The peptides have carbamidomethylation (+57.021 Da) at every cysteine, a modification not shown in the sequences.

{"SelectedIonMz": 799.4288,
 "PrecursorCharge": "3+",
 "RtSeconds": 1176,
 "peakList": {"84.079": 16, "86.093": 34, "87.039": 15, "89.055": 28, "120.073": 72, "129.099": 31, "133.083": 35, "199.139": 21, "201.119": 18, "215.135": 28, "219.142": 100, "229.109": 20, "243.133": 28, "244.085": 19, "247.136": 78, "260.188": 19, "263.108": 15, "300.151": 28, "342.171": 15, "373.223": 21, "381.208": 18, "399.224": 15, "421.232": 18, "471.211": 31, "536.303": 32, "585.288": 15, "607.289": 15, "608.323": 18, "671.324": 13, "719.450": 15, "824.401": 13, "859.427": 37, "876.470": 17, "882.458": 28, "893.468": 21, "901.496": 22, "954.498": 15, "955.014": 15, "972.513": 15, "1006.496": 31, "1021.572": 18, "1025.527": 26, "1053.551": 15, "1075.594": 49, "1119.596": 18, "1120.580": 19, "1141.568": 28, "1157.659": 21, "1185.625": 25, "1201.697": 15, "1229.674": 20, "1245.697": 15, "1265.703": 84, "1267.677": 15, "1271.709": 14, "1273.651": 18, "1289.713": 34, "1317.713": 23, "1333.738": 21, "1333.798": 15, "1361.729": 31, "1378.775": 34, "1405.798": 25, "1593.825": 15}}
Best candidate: FVLENNLSTLPFKDELEFLK
P(correct): 0.90
Molecular formula: C113H174N24O33; Theoretical neutral mass: 2395.2675 Da; Mass error: -1.2 ppm; Explained intensity: 18%; Bonds covered: 7 of 19; Observed mass: 2395.265 Da; Order not fixed by the main ion series: F1-V2, L3-E4, N5-T9, P11-F12, D14-L16, E17-K20
Ions assigned:
536.303  y4+
893.468  y7+
1021.572  y8+
1265.703  y10+
1378.775  y11+
954.498  y16++
1075.594  y18++
381.208  y6-NH3++
1361.729  y11-NH3+

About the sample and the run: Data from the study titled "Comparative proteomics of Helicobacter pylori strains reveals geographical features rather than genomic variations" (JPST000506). The sample: organism: Helicobacter pylori. The sample was digested using trypsin.